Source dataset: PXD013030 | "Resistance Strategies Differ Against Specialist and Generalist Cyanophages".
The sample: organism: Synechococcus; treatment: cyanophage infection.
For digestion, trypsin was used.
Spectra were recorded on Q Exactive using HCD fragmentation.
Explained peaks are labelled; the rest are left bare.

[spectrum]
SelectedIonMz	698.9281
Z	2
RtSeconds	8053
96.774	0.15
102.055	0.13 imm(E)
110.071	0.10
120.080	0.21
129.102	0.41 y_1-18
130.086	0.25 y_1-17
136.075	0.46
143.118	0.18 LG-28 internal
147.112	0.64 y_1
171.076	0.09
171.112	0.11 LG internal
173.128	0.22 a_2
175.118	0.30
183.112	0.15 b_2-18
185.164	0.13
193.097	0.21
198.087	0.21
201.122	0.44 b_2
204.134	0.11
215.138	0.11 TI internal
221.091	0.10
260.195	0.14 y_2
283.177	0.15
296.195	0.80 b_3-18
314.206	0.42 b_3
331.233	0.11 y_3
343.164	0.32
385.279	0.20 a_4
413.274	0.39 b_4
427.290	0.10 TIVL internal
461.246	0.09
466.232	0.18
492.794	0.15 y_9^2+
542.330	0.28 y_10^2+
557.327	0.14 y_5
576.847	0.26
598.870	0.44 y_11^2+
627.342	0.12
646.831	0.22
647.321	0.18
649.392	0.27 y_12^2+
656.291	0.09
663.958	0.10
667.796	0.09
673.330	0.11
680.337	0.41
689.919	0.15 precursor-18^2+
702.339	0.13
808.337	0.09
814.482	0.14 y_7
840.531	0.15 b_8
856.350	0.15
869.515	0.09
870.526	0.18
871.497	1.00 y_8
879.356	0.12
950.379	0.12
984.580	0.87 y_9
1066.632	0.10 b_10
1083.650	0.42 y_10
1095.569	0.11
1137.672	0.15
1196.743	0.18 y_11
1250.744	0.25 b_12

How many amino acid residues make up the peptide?
Residue count: 13.

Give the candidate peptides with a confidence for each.
VTIVLGTRPEAIK
Match confidence: 99%
Alternatives: -

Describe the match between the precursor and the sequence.
From the calculated m/z, 698.9298, an error of -2.4 ppm follows.